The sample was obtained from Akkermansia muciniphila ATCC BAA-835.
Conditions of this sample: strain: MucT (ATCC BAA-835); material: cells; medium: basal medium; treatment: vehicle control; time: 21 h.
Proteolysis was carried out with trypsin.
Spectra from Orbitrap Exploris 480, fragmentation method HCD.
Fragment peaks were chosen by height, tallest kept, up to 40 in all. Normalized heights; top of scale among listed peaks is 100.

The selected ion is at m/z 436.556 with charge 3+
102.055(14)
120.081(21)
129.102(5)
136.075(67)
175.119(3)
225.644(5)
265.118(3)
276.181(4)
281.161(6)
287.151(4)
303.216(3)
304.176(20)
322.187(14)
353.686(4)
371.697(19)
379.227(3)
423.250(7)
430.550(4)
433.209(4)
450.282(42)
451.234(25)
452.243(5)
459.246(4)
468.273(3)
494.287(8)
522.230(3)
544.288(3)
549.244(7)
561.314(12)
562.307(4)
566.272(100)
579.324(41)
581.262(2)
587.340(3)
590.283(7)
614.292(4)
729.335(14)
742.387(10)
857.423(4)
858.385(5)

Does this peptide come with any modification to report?
No modification to report.

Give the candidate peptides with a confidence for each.
1. RFFDYEFRK (99%)

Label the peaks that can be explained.
102.055 imm(E), 120.081 imm(F), 129.102 y1-H2O, 136.075 imm(Y), 225.644 y3 2+, 276.181 a2, 281.161 y4-H2O 2+, 287.151 b2-NH3, 303.216 y2, 304.176 b2, 371.697 y5 2+, 423.250 a3, 430.550 parent-H2O 3+, 450.282 y3, 549.244 b4-NH3, 561.314 y4-H2O, 566.272 b4, 579.324 y4, 729.335 b5, 742.387 y5, 857.423 y6, 858.385 b6

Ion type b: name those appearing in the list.
b2, b4, b5 and b6.

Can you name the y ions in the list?
y2, y3, y4, y5 and y6.